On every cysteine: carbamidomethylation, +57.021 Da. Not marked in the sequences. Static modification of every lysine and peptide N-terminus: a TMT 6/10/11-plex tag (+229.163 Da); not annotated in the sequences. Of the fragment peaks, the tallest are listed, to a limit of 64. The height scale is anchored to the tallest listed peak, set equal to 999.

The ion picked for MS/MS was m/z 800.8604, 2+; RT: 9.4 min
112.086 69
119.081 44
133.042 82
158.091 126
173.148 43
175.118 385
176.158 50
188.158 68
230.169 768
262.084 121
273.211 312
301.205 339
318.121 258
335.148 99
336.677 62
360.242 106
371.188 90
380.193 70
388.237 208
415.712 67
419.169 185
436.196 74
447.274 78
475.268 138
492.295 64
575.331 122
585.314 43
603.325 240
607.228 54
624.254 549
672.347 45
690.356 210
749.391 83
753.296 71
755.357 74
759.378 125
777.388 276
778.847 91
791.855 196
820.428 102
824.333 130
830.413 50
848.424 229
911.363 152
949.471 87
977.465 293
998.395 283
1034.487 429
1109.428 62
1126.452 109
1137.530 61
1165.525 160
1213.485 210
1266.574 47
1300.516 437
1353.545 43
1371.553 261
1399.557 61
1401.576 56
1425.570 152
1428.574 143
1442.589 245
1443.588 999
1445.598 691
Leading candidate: ASSQSSAEGMTCR, probability 99%
Modifications: only the fixed ones
Matched intensity: 71%
Bond coverage: 12 of 12
Measured neutral mass: 1599.706 Da
Order not fixed by the main ion series: none
Fragment assignments: 230.169 intact tag; 624.254 y5; 1300.516 y12; 1034.487 b9; 175.118 y1; 301.205 b1; 273.211 a1; 977.465 b8; 998.395 y9; 777.388 b6; 318.121 y2-17; 603.325 b4; 848.424 b7; 1213.485 y11; 690.356 b5; 388.237 b2; 791.855 parent-18^2+; 419.169 y3-17; 1165.525 b10; 911.363 y8; 475.268 b3; 824.333 y7; 158.091 y1-17; 759.378 b6-18; 575.331 a4; 262.084 internal TC; 1126.452 y10; 360.242 a2; 820.428 a7; 335.148 y2; 949.471 a8; 749.391 a6; 133.042 C(cam) immonium; 447.274 a3; 436.196 y3; 753.296 y6; 112.086 R-17 immonium; 1109.428 y10-17; 1137.530 a10; 607.228 y5-17; 830.413 b7-18; 1266.574 b11; 672.347 b5-18; 585.314 b4-18

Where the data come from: Proteins were cut into peptides with trypsin. The fragmentation method was HCD.